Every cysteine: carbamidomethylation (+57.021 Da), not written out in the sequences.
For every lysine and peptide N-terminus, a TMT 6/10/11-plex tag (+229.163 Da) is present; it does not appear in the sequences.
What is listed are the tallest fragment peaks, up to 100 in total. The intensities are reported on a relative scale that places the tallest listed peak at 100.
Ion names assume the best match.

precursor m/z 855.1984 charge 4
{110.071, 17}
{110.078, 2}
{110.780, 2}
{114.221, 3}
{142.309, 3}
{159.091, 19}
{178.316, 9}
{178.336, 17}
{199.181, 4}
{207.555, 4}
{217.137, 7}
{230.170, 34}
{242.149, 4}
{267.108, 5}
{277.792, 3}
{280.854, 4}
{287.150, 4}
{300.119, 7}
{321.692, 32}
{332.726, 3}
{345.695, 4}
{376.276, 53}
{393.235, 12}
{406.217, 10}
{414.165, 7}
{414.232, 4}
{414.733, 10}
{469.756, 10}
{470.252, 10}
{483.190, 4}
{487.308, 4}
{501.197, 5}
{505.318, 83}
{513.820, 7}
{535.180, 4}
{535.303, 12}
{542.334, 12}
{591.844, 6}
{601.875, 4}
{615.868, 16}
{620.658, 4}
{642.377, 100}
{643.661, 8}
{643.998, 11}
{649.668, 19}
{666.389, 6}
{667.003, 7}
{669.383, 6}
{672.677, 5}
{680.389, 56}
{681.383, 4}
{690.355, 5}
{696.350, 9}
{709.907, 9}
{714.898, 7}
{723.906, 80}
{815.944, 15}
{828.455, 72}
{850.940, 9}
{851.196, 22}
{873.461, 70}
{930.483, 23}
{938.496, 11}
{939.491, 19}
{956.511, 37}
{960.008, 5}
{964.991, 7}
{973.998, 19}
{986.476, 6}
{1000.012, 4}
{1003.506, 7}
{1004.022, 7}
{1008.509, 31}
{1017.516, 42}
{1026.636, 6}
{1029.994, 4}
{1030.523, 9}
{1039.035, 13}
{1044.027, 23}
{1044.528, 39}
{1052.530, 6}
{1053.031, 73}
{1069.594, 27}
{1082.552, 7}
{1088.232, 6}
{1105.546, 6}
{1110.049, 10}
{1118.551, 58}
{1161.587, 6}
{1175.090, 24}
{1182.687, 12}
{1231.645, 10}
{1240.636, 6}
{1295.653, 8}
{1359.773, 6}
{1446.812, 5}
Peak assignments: 376.276: y1, 505.318: y2, 642.377: y3, 321.692: y3^2+, 828.455: y4, 414.733: y4^2+, 956.511: y5, 1069.594: y6, 535.303: y6^2+, 1182.687: y7, 591.844: y7^2+, 393.235: b1, 669.383: b3, 1026.636: b4, 513.820: b4^2+, 542.334: b5^2+, 615.868: b6^2+, 1359.773: b7, 680.389: b7^2+, 1446.812: b8, 723.906: b8^2+, 815.944: b10^2+, 873.461: b11^2+, 930.483: b12^2+, 973.998: b13^2+, 1017.516: b14^2+, 1053.031: b15^2+, 1118.551: b16^2+, 1175.090: b17^2+, 1231.645: b18^2+, 1295.653: b19^2+, 487.308: y2-H2O, 406.217: y4-NH3^2+, 938.496: y5-H2O, 939.491: y5-NH3, 469.756: y5-H2O^2+, 470.252: y5-NH3^2+, 714.898: b8-H2O^2+, 964.991: b13-H2O^2+, 1008.509: b14-H2O^2+, 1044.027: b15-H2O^2+, 1044.528: b15-NH3^2+, 1110.049: b16-NH3^2+, 850.940: parent-NH3^4+, 242.149: internal LQ, 267.108: internal HE, 300.119: internal PSD, 414.165: internal PSDN, 501.197: internal PSDNS, 110.071: imm. H, 159.091: imm. W, 230.170: whole tag, 851.196: parent-NH3^4+ isotope
Peptide call: YIYKGFESPSDNSSAMLLQWHEK [confident, 99%]
Calculated mass: 3416.7683 Da
Precursor error: -1.1 ppm
Matched intensity: 83%
Backbone bonds with an ion: 20 of 22
Taxon: Homo sapiens
Measured neutral mass: 3416.764 Da
Order taken from the database: I2-Y3, P9-S10

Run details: Taxonomy: Homo sapiens. Experimental condition: material: cultured cells. Protease for the digest: trypsin. Setup: Orbitrap Fusion Lumos, HCD.